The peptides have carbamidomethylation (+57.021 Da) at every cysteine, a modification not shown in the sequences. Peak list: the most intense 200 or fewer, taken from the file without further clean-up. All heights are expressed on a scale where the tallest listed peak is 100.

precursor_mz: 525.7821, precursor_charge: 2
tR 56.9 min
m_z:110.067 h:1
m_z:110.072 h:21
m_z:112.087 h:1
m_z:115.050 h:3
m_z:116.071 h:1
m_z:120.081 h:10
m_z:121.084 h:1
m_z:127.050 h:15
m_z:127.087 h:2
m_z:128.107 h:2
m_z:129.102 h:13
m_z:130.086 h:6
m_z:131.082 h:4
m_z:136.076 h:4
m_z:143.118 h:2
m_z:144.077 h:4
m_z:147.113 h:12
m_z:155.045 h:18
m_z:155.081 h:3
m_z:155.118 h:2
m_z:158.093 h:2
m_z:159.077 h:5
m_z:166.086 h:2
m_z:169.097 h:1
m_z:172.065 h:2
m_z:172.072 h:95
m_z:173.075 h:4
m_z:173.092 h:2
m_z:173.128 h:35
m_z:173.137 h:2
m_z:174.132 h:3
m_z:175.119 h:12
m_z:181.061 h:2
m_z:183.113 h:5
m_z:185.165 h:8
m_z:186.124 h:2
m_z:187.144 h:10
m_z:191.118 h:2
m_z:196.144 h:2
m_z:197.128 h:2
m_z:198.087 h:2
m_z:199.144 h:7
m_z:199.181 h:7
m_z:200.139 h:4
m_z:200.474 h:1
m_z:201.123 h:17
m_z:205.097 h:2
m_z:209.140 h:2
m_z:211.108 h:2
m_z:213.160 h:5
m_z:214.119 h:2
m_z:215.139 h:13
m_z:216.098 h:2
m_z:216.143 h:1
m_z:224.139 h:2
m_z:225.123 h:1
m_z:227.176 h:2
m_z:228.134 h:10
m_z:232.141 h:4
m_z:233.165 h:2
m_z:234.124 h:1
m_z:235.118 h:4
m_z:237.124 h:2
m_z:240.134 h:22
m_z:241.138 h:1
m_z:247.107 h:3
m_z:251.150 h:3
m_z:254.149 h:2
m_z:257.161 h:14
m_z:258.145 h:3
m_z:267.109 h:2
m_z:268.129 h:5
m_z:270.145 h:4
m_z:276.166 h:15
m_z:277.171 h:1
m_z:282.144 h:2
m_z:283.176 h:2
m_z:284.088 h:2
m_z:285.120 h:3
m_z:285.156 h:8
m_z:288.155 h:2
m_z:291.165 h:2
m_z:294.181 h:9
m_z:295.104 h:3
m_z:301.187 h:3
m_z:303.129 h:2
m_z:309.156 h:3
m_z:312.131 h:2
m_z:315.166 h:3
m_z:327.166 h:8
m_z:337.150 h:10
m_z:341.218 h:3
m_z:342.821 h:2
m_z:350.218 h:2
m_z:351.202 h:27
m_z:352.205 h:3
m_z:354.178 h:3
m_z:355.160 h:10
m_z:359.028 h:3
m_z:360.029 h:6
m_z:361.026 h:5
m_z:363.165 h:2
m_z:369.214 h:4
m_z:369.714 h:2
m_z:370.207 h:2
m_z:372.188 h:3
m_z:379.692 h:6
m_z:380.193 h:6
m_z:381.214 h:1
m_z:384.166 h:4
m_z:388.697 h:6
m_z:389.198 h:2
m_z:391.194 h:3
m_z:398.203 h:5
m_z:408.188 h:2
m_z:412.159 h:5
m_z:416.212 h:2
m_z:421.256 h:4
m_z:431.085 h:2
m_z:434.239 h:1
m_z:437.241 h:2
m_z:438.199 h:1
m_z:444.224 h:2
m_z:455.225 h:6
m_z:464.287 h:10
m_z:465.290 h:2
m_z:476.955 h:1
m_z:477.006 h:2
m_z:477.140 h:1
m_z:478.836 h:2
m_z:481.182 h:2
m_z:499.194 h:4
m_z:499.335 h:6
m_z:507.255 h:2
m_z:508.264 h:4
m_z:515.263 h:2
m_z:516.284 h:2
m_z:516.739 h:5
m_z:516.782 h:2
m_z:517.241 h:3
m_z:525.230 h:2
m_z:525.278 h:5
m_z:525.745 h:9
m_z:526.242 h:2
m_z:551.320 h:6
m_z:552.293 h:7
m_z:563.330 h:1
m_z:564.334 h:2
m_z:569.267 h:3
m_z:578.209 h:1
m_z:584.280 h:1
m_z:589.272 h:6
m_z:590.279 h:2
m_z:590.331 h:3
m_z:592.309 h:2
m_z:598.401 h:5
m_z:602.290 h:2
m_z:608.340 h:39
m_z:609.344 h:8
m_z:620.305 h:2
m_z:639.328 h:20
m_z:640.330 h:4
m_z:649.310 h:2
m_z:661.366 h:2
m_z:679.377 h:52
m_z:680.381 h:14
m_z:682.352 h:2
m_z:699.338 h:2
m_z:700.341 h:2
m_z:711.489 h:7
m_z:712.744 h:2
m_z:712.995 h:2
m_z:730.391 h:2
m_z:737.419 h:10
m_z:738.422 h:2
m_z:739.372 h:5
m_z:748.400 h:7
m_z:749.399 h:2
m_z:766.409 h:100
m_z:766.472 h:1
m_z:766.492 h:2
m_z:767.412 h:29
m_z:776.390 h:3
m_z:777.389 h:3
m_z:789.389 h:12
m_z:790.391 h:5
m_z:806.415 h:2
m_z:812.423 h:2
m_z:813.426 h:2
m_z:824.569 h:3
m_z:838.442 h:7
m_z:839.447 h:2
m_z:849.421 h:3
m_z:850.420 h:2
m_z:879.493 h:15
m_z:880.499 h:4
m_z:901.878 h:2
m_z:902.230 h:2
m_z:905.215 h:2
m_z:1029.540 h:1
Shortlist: {"GNISAGSLGFK": 0.99}
Theoretical neutral mass: 1049.5506 Da; Precursor mass error: -0.9 ppm; Explained intensity: 56%; Bond coverage: 9 of 10; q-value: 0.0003; Protein's organism: Phaffia rhodozyma; Neutral mass: 1049.550 Da
Fragment assignments: y1 147.113, y2 294.181, y3 351.202, y4 464.287, y5 551.320, y5^2 276.166, y6 608.340, y7 679.377, y8 766.409, y9 879.493, b2 172.072, b3 285.156, b4 372.188, y1-18 129.102, y1-17 130.086, y6-18 590.331, y7-18 661.366, y8-18 748.400, b2-17 155.045, b3-17 268.129, b4-18 354.178, b4-17 355.160, b7-18 569.267, b8-18 682.352, b9-18 739.372, a2 144.077, a3 257.161, int(SA-28) 131.082, int(SA) 159.077, int(IS-28) 173.128, int(IS-18) 183.113, int(SAG-18) 198.087, int(IS) 201.123, int(GF) 205.097, int(SAG) 216.098, int(GSL-18) 240.134, int(GSL) 258.145, int(SAGS) 303.129, int(NIS) 315.166, imm(F) 120.081, imm(F)+i 121.084, b2+i 173.075, int(IS-28)+i 174.132, int(GSL-18)+i 241.138, y3+i 352.205, y4+i 465.290, y6+i 609.344, y7+i 680.381, y8-18+i 749.399, y8+i 767.412, y9+i 880.499
Likely also present: LNILVPVKR, charge 2, m/z 526.35; its peaks: y1 175.119, b2 228.134, b3 341.218, y4 499.335, y5 598.401, y6 711.489, y7 824.569

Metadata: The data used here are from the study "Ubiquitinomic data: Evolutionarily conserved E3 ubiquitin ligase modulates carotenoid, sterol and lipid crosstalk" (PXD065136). Taxonomy: Phaffia rhodozyma. The sample: strain: CBS 6938; material: cells; time: 12 h culture; extract: K-ε-GG ubiquitin remnant peptide enrichment. Protein cleavage by trypsin. Acquired on Q Exactive HF-X with HCD.